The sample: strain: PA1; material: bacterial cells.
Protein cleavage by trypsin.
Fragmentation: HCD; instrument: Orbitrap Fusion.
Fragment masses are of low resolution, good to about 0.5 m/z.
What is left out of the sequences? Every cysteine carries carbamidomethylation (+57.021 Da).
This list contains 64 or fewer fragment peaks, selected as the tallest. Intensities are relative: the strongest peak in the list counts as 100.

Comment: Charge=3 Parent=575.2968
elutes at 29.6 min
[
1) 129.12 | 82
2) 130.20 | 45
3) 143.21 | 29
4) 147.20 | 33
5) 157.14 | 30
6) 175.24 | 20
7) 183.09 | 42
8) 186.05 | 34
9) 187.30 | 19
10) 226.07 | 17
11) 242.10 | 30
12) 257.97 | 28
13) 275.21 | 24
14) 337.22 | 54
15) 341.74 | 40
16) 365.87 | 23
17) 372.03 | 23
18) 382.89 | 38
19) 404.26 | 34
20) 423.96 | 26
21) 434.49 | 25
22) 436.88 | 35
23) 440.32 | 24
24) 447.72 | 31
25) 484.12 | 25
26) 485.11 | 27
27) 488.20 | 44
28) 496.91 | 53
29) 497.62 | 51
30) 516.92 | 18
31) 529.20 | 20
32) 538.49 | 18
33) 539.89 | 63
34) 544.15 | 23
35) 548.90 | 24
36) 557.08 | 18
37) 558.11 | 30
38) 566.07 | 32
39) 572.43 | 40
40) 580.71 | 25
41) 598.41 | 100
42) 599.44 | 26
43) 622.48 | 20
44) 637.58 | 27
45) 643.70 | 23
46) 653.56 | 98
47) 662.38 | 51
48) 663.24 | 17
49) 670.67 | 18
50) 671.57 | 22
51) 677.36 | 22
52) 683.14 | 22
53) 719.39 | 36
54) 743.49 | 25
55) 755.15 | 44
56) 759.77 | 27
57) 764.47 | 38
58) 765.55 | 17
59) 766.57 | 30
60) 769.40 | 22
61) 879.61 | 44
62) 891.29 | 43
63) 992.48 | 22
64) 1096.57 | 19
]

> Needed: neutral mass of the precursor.
That works out to 1722.869 Da: (m/z − 1.00728) × 3.

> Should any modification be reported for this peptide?
No modifications to list.

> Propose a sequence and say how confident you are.
EGTLQVEHAHLAYQK (almost certain, 99%)

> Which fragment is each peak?
129.12 is y1-H2O, 147.20 is y1, 275.21 is y2, 447.72 is b8^2, 484.12 is y8^2 or b13^3, 529.20 is b5, 548.90 is y9^2, 598.41 is y10^2, 622.48 is y5, 643.70 is b12^2, 662.38 is y11^2, 769.40 is y13^2, 1096.57 is y9

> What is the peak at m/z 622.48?
It is y5 at m/z 622.48: the last 5 residues (LAYQK), charge 1+.